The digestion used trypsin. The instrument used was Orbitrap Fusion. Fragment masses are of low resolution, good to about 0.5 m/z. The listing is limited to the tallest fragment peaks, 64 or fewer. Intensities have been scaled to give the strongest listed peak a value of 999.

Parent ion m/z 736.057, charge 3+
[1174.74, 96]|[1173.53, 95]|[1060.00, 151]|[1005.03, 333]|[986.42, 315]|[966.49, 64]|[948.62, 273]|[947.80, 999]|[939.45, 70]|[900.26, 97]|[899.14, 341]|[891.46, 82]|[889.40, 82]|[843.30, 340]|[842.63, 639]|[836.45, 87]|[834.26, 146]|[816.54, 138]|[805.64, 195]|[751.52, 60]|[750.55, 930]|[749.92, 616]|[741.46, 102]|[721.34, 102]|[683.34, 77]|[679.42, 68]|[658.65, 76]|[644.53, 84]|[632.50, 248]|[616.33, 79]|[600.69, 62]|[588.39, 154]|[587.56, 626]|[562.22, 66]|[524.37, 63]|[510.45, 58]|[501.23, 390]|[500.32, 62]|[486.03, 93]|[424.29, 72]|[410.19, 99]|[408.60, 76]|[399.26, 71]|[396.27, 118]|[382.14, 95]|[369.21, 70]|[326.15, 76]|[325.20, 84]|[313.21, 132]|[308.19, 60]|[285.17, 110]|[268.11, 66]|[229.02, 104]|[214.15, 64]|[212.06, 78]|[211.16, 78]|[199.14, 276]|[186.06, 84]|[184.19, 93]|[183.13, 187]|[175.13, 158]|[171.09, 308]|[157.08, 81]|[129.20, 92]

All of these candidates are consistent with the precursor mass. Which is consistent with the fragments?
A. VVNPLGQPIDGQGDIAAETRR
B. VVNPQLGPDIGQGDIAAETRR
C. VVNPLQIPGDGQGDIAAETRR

It's A: VVNPLGQPIDGQGDIAAETRR.

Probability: 99%
Peak annotations:
ion	m/z
y18 2+	947.80
y16 2+	842.63
y11 2+	587.56
y14 2+	749.92
y17 2+	899.14
a2	171.09
b2	199.14
y5	632.50
b8 or y15-NH3 2+	805.64
y1	175.13
y7	816.54
b3	313.21
a3	285.17
b4	410.19
y11	1173.53
y14 3+	500.32